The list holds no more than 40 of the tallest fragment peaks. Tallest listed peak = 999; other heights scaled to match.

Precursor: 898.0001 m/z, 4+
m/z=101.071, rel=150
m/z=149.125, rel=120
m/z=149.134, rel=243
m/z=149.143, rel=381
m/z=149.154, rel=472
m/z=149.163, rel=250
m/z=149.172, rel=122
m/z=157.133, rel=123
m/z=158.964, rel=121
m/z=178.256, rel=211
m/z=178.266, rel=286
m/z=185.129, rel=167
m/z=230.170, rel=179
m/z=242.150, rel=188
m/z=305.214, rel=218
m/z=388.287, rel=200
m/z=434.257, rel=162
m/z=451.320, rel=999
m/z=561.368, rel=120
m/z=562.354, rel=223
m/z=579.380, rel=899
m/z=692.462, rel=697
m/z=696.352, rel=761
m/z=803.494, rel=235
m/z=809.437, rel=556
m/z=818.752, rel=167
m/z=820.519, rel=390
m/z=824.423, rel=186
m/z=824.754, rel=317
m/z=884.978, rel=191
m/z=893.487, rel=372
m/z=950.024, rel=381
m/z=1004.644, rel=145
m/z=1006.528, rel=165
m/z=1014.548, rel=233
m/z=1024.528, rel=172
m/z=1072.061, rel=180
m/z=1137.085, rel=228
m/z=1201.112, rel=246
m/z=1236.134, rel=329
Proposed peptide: (tmtpro)-EFDISQQNSK(tmtpro)IEDEQALALQLQK(tmtpro) at M+1 (confidence 0.90)
Modified residues: a TMTpro tag on the N-terminus, a TMTpro tag on K10 and a TMTpro tag on K23; Formula: C139[13C]21H262N34[15N]6O51; Monoisotopic mass: 3586.9664 Da; Matched intensity: 67%; Backbone bonds with an ion: 14 of 22; Source protein: Myosin-6 (Myh6, Q02566)
Fragment matches:
451.32  y1+
579.38  y2+
696.35  b3+
692.46  y3+
809.44  b4+
820.52  y4+
950.02  b11++
893.49  b10++
1236.13  b16++
803.49  y4-NH3+
1014.55  b12++
562.35  y2-NH3+
305.21  tag ion
884.98  b10-NH3++
242.15  int. LQ
1072.06  b13++
1024.53  b6+
185.13  int. AL
434.26  b1+
101.07  imm(Q)
1004.64  y6+
157.13  int. AL-CO
561.37  y2-H2O+

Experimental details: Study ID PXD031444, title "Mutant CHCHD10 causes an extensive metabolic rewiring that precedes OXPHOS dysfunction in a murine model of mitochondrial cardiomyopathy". The sample material stems from Mus musculus. Protease for the digest: trypsin. Fragmentation by HCD; spectra measured on Orbitrap Fusion Lumos.